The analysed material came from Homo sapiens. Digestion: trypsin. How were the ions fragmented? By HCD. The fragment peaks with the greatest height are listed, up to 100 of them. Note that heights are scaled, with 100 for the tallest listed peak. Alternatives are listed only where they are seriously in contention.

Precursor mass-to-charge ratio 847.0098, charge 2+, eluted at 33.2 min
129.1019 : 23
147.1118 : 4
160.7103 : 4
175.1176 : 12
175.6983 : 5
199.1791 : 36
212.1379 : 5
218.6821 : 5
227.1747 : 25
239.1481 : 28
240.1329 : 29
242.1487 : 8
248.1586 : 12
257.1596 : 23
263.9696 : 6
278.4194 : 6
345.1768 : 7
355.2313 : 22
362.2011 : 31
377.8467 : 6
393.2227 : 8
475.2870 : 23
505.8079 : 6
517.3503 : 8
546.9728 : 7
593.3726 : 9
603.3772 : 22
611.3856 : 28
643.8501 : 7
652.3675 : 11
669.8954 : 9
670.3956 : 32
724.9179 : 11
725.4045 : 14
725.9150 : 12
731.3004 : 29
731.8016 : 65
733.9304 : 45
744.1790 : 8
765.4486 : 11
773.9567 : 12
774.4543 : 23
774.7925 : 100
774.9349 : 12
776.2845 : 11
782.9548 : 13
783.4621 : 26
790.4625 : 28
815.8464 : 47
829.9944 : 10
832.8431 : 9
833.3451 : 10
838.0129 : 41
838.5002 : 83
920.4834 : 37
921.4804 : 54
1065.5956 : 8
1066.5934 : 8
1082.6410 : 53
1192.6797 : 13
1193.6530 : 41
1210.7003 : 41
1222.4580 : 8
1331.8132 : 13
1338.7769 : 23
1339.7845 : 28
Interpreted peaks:
- 147.1118: y1
- 248.1586: y2
- 362.2011: y3
- 475.2870: y4
- 603.3772: y5
- 1082.6410: y9
- 1210.7003: y10
- 1338.7769: y11
- 669.8954: y11++
- 733.9304: y12++
- 790.4625: y13++
- 227.1747: b2
- 355.2313: b3
- 611.3856: b5
- 1331.8132: b11
- 773.9567: b13++
- 129.1019: y1-H2O
- 345.1768: y3-NH3
- 1065.5956: y9-NH3
- 1192.6797: y10-H2O
- 1193.6530: y10-NH3
- 724.9179: y12-H2O++
- 725.4045: y12-NH3++
- 593.3726: b5-H2O
- 765.4486: b13-NH3++
- 199.1791: a2
- 838.0129: parent-H2O++
- 838.5002: parent-NH3++
- 242.1487: internal LQ
- 257.1596: internal QK
- 517.3503: internal KFKL
- 774.4543: b13++ M+1
- 1066.5934: y9-NH3 M+1
- 1339.7845: y11 M+1
Possible sequences:
#1 ILQKQGFKFKLNTK (0.99)
Elemental formula: C80H133N21O19; Monoisotopic mass: 1692.0087 Da; Mass error: -2.1 ppm; Matched intensity: 56%; From protein: Dihydrolipoyl dehydrogenase, mitochondrial (DLD, P09622); Protein positions: 264-277; Taxon: Homo sapiens; Precursor neutral mass: 1692.005 Da